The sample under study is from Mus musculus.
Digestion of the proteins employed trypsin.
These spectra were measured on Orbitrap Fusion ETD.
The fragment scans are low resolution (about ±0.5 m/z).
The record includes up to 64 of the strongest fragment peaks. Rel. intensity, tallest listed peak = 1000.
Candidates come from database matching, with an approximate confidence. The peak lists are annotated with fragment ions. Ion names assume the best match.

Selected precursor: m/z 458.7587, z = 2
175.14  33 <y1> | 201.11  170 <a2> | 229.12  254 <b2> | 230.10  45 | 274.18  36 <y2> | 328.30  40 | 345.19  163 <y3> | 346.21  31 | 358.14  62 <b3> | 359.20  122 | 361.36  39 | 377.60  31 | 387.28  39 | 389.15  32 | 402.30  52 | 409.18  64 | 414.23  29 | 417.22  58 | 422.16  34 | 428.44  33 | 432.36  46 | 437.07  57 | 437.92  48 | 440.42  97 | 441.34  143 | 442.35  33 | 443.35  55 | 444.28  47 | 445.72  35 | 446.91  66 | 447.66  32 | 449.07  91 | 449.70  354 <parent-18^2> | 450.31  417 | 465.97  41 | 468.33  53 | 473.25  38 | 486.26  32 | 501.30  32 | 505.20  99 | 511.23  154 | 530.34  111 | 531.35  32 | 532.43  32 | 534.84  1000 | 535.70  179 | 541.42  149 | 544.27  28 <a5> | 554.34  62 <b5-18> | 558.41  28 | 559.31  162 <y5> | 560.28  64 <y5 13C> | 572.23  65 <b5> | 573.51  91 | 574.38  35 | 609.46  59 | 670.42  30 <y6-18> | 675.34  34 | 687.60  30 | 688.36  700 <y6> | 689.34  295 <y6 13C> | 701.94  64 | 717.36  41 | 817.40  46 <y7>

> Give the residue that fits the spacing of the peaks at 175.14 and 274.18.
Here the gap is 99.04, a match for valine (V) with its residue mass of 99.07.

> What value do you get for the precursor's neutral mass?
The m/z less the proton mass (1.00728), all multiplied by 2, is 915.503 Da.

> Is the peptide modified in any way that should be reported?
No.

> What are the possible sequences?
VEETIAVR
Conf.: 99%

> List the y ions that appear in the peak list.
y1, y2, y3, y5, y6 and y7.